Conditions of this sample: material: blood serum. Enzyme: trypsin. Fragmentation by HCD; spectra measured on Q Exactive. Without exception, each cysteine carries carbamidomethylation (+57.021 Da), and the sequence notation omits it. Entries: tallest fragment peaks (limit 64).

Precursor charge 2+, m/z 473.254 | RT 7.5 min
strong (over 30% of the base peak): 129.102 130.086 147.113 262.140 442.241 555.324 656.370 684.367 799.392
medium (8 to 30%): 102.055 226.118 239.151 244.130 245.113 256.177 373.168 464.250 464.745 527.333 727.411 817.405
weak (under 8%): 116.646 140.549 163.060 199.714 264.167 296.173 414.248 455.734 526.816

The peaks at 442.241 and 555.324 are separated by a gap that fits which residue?
Spacing 113.083 -> leucine or isoleucine (L/I), residue mass 113.084.

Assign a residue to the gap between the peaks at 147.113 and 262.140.
The match is aspartate (D): gap 115.027, residue mass 115.027.

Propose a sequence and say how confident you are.
VRGELEDK
Probability correct: 98%

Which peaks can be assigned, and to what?
y2: 262.140
y1-H2O: 129.102
y1: 147.113
b6: 684.367
y1-NH3: 130.086
b7: 799.392
b4: 442.241
b5: 555.324
a6: 656.370
y2-NH3: 245.113
b2-NH3: 239.151
immonium E: 102.055
p-H2O(2+): 464.250
a5: 527.333
y2-H2O: 244.130
b2: 256.177
y3-H2O: 373.168
a4: 414.248
b3-NH3: 296.173

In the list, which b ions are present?
b2, b4, b5, b6 and b7.

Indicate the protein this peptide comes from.
Leucine-rich repeat-containing protein DDB_G0290503 isoform X1 (LOC106569441, A0ABM3CUI0), residues 465 to 472.

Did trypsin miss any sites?
1, located after R2.

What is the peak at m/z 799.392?
You are looking at b7 at m/z 799.392, which corresponds to the first 7 residues (VRGELED), charge 1+.